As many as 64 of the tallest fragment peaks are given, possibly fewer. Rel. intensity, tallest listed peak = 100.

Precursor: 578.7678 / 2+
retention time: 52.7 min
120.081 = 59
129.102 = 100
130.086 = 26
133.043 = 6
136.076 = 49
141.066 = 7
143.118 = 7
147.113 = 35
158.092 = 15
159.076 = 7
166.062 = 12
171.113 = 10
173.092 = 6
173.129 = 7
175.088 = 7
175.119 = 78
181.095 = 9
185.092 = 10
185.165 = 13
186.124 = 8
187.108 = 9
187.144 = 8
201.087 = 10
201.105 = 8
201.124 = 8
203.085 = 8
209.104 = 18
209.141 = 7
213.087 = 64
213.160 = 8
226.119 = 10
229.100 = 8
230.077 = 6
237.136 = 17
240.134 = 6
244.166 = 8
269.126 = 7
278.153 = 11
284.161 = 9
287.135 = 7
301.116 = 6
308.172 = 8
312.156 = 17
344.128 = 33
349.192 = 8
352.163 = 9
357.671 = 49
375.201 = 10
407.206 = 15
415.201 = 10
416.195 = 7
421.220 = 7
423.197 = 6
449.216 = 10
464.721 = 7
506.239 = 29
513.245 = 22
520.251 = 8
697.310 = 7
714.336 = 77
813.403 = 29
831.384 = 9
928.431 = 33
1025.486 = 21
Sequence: MPDVHAMAER
Chance of being right: 99%
Modifications: none
Calculated monoisotopic mass: 1155.5165 Da
Error: +3.9 ppm
Matched intensity: 44%
Cleavages seen: 7 of 9
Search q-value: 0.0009
Neutral mass: 1155.521 Da
Residues the ladder does not order: H5-A6, A8-E9
Ions assigned: [(175.119, "y1"), (375.201, "y3"), (506.239, "y4"), (714.336, "y6"), (357.671, "y6^2"), (813.403, "y7"), (407.206, "y7^2"), (928.431, "y8"), (464.721, "y8^2"), (1025.486, "y9"), (513.245, "y9^2"), (229.100, "b2"), (344.128, "b3"), (158.092, "y1-NH3"), (287.135, "y2-NH3"), (697.310, "y6-NH3"), (201.105, "a2"), (308.172, "int. VHA"), (312.156, "int. PDV"), (352.163, "int. DVH"), (423.197, "int. DVHA"), (449.216, "int. PDVH"), (520.251, "int. PDVHA")]

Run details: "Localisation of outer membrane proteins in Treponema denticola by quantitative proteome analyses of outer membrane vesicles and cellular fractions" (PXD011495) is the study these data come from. Sample from Treponema denticola ATCC 35405. Conditions of this sample: strain: ATCC 35405. Peptides were generated by digestion with trypsin. Mass spectrometer Q Exactive, fragmentation HCD.